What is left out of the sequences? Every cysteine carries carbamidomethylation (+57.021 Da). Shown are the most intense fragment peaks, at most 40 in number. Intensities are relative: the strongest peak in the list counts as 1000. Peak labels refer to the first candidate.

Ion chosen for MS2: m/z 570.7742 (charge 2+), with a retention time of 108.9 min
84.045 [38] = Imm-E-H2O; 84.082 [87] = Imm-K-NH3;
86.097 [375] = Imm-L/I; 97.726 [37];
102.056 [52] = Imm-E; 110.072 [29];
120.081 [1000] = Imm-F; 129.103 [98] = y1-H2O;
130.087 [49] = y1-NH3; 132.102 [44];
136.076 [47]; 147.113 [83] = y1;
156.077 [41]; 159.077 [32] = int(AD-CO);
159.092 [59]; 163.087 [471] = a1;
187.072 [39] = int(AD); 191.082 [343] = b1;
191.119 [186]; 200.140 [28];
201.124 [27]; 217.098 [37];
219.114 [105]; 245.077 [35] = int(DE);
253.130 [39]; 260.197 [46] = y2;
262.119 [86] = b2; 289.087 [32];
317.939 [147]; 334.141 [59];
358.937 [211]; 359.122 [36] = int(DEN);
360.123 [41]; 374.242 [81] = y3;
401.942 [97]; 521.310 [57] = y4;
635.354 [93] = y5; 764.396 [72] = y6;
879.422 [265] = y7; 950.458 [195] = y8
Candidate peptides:
1. (+43.01)-FADENFNLK (confidence 0.85)
Modified residues: carbamylation on the N-terminus | Matched intensity: 74% | Backbone bonds with an ion: 8 of 8 | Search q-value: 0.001 | Protein: Peptidyl-prolyl cis-trans isomerase (NEMVEDRAFT_v1g237586, A7SXN2) | Species: Nematostella vectensis

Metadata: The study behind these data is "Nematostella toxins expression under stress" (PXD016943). The sample was sourced from Nematostella vectensis. Three female polyps per tube frozen in liquid nitrogen, lysed in 8 M urea/400 mM ammonium bicarbonate, centrifuged, BCA assay; 10 µg protein analysed by LC-MS/MS on Q Exactive Plus, label-free quantification, technical triplicates. Cleaved with trypsin. Precursor fragmentation: HCD.